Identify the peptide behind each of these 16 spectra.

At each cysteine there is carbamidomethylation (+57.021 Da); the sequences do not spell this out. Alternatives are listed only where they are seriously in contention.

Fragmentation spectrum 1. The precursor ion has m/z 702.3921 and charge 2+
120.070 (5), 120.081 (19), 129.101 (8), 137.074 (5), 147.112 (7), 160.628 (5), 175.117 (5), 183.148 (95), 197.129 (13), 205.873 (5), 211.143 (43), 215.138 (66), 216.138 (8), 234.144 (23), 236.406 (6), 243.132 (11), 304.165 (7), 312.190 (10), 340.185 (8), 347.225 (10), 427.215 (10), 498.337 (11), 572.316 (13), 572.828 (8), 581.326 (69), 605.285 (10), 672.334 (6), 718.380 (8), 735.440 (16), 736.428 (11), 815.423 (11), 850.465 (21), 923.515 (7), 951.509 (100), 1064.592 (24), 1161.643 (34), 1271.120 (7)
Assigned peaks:
ion	m/z
y1 +K	147.112
y2 +S	234.144
y3 +I	347.225
y6 +FQL	735.440
y7 +D	850.465
y8 +T	951.509
y9 +I	1064.592
y10 +P	1161.643
y10^2	581.326
b2 +EL	243.132
b3 +P	340.185
y1-H2O	129.101
y10-H2O^2	572.316
a2	215.138
a3	312.190
LP-CO internal	183.148
LP internal	211.143
PITD internal	427.215
imm. F	120.081
Shortlist:
1. ELPITDFQLISK | secure
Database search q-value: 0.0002

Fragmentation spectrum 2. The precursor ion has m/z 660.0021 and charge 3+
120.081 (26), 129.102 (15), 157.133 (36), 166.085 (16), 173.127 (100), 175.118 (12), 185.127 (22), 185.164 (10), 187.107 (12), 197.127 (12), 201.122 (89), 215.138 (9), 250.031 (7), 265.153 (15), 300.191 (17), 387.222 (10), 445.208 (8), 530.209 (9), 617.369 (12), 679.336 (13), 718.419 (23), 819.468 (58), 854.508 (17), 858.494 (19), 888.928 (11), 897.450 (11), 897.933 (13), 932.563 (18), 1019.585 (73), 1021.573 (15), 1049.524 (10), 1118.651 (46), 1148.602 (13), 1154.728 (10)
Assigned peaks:
ion	m/z
y1 +R	175.118
y5	679.336
y8 +EQL	1049.524
y9 +V	1148.602
y14^2	897.450
b2 +AI	185.127
b4 +EM	445.208
y14-NH3^2	888.928
a2	157.133
imm. F	120.081
Shortlist:
1. AIEMEQKVEQLDEIFR | probable
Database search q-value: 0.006

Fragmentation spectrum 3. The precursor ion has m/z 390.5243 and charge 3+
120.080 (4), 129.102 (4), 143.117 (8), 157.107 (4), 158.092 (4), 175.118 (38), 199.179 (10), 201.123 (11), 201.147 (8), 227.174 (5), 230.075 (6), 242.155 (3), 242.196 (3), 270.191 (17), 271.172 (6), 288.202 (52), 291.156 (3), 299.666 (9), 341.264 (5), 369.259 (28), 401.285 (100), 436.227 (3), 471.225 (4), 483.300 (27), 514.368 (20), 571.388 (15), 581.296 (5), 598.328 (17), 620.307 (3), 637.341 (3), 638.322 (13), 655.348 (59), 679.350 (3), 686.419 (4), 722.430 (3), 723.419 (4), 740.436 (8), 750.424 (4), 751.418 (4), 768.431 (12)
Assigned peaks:
ion	m/z
y1 +R	175.118
y3 +FN	436.227
y5 +DK	679.350
y7^2 +DF	471.225
y1-H2O	157.107
y1-NH3	158.092
a2	201.123
imm. F	120.080
Shortlist:
1. DIDFDKFNR | probable
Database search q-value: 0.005

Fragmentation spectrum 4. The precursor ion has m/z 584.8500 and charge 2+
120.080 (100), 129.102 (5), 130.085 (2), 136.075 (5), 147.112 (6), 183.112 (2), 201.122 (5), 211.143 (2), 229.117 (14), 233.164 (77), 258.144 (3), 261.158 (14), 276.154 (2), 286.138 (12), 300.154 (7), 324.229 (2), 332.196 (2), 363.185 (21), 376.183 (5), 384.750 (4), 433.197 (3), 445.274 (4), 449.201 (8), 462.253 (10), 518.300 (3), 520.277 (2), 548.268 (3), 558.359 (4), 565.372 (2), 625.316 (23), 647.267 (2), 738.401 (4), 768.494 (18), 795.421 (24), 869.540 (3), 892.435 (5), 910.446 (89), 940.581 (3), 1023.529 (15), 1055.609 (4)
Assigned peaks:
ion	m/z
y1 +K	147.112
y3 +QG	332.196
y4 +L	445.274
y5 +L	558.359
y7 +PI	768.494
y7^2	384.750
y8 +T	869.540
y9 +A	940.581
y10 +D	1055.609
b2 +ID	229.117
b3 +A	300.154
y1-H2O	129.102
y1-NH3	130.085
a2	201.122
Shortlist:
1. IDATPILLQGK | probable
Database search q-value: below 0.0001

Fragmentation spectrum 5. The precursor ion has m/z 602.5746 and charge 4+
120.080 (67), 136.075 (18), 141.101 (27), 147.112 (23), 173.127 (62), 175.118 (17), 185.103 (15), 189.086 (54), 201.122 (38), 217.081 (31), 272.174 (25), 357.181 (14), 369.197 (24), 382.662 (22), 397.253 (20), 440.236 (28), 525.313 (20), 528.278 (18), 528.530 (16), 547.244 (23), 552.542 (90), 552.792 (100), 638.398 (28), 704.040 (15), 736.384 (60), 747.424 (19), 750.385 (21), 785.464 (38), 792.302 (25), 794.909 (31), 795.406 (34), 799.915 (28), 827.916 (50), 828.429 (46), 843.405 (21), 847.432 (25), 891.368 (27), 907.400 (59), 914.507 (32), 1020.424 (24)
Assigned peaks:
ion	m/z
y1 +R	175.118
y3 +HG	369.197
y3^2	185.103
y4 +A	440.236
y13^2	750.385
y14^2 +V	799.915
y19^3	704.040
y19^4	528.278
y20^3 +P	736.384
y20^4	552.542
b2 +SL	201.122
a2	173.127
imm. Y	136.075
y19^4 isotope	528.530
y20^4 isotope	552.792
Shortlist:
1. SLPPAETIVSNRPYLTDIAHGR | probable
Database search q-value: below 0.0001

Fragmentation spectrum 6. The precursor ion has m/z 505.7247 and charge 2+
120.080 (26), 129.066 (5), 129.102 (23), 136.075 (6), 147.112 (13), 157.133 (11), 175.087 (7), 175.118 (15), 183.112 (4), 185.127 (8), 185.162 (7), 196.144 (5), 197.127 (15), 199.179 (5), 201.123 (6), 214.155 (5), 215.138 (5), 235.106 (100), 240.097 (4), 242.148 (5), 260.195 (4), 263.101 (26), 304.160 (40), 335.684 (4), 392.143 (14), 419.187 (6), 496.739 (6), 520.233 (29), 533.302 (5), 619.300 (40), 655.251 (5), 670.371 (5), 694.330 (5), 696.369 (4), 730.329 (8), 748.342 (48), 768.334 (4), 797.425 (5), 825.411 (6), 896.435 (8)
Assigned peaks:
ion	m/z
y1 +R	175.118
y2 +E	304.160
y3 +D	419.187
y4 +T	520.233
y5 +V	619.300
y6 +E	748.342
b2 +DF	263.101
b3 +E	392.143
y6-H2O	730.329
a2	235.106
VT-H2O internal	183.112
VT internal	201.123
imm. F	120.080
Shortlist:
1. DFEVTDER | secure
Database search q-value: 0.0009

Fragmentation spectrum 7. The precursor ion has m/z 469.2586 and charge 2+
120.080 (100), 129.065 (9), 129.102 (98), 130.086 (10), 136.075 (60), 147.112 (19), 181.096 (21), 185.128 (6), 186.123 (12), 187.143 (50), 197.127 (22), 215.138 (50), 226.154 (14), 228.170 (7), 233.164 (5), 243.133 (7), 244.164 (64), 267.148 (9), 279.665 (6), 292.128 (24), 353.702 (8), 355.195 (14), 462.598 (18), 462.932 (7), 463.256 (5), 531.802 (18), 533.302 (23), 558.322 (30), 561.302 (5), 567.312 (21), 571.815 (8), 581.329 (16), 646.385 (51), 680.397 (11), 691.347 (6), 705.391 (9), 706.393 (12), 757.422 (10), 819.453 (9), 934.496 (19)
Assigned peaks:
ion	m/z
y5	533.302
y6 +L	646.385
b2 +YQ	292.128
y7-NH3	757.422
imm. Y	136.075
Shortlist:
1. YQLSLTGR | probable
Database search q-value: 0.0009

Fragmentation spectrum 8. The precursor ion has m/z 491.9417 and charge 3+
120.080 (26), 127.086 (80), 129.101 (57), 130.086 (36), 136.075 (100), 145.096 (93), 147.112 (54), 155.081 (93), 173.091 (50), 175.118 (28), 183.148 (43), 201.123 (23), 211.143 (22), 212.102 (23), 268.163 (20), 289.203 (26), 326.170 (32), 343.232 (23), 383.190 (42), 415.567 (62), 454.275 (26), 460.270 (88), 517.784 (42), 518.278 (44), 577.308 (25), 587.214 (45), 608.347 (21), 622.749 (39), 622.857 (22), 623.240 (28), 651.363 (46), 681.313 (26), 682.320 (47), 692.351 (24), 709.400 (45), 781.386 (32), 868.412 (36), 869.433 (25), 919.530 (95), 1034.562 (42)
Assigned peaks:
ion	m/z
y1 +K	147.112
y3 +PV	343.232
y5 +HQ	608.347
y6 +T	709.400
y8 +PI	919.530
y8^2	460.270
y9 +D	1034.562
y9^2	517.784
y11^2 +PI	622.857
y11^3	415.567
y12^2 +G	651.363
b2 +AT	173.091
y1-H2O	129.101
y1-NH3	130.086
b2-H2O	155.081
b3-H2O	212.102
a2	145.096
PI-CO internal	183.148
PI internal	211.143
GPI internal	268.163
PID internal	326.170
GPID internal	383.190
PITHQ internal	577.308
Shortlist:
1. ATGPIDPITHQPVK | secure
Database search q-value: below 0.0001

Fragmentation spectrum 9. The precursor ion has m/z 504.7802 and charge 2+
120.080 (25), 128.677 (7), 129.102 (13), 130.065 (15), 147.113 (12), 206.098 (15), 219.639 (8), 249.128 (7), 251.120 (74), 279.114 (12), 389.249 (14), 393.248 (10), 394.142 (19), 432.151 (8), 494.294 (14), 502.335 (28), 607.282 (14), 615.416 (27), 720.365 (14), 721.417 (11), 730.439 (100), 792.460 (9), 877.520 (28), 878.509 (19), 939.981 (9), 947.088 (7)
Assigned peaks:
ion	m/z
y3 +TLR	389.249
y4 +I	502.335
y5 +I	615.416
y6 +D	730.439
y7 +F	877.520
b2 +MF	279.114
b3 +D	394.142
a2	251.120
imm. F	120.080
Shortlist:
1. MFDIITLR | secure
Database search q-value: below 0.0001

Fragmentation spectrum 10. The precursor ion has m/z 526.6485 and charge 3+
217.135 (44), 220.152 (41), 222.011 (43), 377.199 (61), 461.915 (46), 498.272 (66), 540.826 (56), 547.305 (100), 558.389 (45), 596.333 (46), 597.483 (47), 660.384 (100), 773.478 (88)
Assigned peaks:
ion	m/z
y3 +TEK	377.199
y5 +VA	547.305
y6 +L	660.384
y7 +L	773.478
y10^2 +PPL	540.826
b5	498.272
Shortlist:
1. VGPFPPPLLLVATEK | probable
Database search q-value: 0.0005

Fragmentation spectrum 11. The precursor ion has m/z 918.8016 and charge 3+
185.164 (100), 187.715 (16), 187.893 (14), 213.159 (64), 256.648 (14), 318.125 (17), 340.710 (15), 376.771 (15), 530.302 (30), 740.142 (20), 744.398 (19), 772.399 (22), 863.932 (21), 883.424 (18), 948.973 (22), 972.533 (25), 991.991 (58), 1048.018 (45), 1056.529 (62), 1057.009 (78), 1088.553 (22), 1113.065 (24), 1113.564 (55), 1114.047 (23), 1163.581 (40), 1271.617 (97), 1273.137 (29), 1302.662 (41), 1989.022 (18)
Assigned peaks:
ion	m/z
y5	530.302
y12	1302.662
y18^2	991.991
y21^2 +TIE	1163.581
y23^2 +SE	1271.617
b2 +VL	213.159
b7	772.399
b9 +SL	972.533
y19-NH3^2	1048.018
b16-NH3^2	883.424
a2	185.164
Shortlist:
1. VLSETIESLQSQHSQDTEVINAGLR | probable
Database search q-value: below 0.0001

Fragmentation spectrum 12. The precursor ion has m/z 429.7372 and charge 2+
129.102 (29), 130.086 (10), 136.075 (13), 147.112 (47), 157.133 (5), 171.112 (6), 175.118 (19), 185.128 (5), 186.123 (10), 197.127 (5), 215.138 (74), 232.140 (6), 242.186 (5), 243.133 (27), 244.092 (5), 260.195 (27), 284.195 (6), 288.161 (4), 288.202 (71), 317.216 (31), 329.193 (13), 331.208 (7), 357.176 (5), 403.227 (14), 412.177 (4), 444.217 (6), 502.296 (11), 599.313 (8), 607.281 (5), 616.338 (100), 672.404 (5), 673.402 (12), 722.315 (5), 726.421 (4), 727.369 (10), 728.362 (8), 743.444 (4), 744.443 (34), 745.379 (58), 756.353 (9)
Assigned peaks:
ion	m/z
y1 +R	175.118
y2 +L	288.202
y3 +D	403.227
y4 +V	502.296
y5 +N	616.338
y6 +E	745.379
b2 +LE	243.133
b3 +N	357.176
y5-NH3	599.313
y6-H2O	727.369
a2	215.138
EN internal	244.092
Shortlist:
1. LENVDLR | secure
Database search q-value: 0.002

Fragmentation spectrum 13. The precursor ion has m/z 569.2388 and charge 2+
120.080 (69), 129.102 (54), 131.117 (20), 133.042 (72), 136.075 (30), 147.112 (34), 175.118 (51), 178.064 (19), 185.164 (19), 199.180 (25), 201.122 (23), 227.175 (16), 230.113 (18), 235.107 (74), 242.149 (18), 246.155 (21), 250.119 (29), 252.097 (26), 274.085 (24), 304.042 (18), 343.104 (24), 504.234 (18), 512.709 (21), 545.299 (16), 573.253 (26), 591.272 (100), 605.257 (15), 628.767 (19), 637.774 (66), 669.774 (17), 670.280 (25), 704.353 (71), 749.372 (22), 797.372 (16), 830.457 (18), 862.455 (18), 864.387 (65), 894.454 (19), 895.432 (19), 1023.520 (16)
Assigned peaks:
ion	m/z
y1 +R	175.118
y2 +A	246.155
y4 +EE	504.234
y5 +S	591.272
y6 +L	704.353
y7 +C	864.387
y8^2 +C	512.709
b2 +(ac)-AC	274.085
y5-H2O	573.253
imm. C(cam)	133.042
Shortlist:
1. (ac)-ACCLSEEAR | secure
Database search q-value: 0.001

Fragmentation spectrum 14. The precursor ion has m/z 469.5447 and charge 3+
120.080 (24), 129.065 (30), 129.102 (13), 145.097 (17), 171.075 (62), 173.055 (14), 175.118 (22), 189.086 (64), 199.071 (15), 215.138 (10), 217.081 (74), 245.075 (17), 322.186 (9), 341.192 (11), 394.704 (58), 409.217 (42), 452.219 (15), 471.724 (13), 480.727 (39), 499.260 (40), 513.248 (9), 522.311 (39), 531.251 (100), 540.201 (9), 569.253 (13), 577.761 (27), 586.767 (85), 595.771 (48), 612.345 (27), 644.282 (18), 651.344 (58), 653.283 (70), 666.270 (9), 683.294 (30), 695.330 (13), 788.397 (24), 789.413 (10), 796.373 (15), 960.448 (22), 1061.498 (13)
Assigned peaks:
ion	m/z
y1 +R	175.118
y2 +F	322.186
y3 +S	409.217
y5 +EL	651.344
y6 +H	788.397
y6^2	394.704
y7^2 +D	452.219
y8 +G	960.448
y8^2	480.727
y9 +T	1061.498
y9^2	531.251
y10^2 +E	595.771
y11^2 +D	653.283
b2 +TD	217.081
y8-H2O^2	471.724
y10-H2O^2	586.767
y11-H2O^2	644.282
b2-H2O	199.071
a2	189.086
GD internal	173.055
DE internal	245.075
imm. F	120.080
Shortlist:
1. TDETGDHELSFR | secure
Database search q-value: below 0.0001

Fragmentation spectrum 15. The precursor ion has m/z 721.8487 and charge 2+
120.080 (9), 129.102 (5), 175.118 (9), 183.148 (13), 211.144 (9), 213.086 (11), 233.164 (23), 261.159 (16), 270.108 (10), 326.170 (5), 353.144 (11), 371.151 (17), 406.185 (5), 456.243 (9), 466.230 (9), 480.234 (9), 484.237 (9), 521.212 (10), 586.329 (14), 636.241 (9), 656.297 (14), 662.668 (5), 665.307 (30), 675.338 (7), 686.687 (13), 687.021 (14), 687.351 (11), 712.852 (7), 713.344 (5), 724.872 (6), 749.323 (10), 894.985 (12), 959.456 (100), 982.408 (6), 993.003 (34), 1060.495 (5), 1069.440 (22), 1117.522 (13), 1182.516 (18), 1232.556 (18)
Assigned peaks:
ion	m/z
y1 +R	175.118
y3 +CA	406.185
y4 +D	521.212
y5 +D	636.241
y6 +L	749.323
y8 +PL	959.456
y8^2	480.234
y9 +T	1060.495
y10 +G	1117.522
y11 +D	1232.556
y12^2 +P	665.307
b2 +LP	211.144
b3 +D	326.170
b5 +GT	484.237
y12-H2O^2	656.297
b5-H2O	466.230
a2	183.148
a5	456.243
p-H2O^2	712.852
p-NH3^2	713.344
PD internal	213.086
PDG internal	270.108
Shortlist:
1. LPDGTPLLDDCAR | secure
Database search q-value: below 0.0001

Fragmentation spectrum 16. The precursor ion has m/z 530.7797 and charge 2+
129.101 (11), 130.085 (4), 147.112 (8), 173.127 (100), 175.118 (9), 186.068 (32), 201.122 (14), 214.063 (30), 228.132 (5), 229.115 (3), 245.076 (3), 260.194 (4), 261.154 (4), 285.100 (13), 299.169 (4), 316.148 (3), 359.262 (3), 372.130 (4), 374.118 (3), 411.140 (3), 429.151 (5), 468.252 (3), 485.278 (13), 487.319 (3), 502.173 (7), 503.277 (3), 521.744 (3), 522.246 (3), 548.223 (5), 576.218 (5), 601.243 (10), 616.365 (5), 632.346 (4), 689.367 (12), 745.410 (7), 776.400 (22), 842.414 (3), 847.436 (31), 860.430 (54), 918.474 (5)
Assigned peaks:
ion	m/z
y1 +K	147.112
y2 +I	260.194
y3 +V	359.262
y4 +Q	487.319
y5 +E	616.365
y6 +E	745.410
y7 +D	860.430
b2 +SI	201.122
b3 +D	316.148
y1-H2O	129.101
y1-NH3	130.085
y7-H2O	842.414
a2	173.127
QV internal	228.132
ID internal	229.115
DE internal	245.076
DEE internal	374.118
DEEQ internal	502.173
Shortlist:
1. SIDEEQVIK | secure
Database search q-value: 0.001

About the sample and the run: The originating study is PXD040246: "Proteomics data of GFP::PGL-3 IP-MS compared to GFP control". Sample source (organism): Caenorhabditis elegans. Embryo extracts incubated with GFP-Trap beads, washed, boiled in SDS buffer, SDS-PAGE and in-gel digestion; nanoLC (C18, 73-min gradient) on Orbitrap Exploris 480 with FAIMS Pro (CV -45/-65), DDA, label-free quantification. Proteins were cut into peptides with trypsin. Spectra were recorded on Orbitrap Exploris 480 using HCD fragmentation.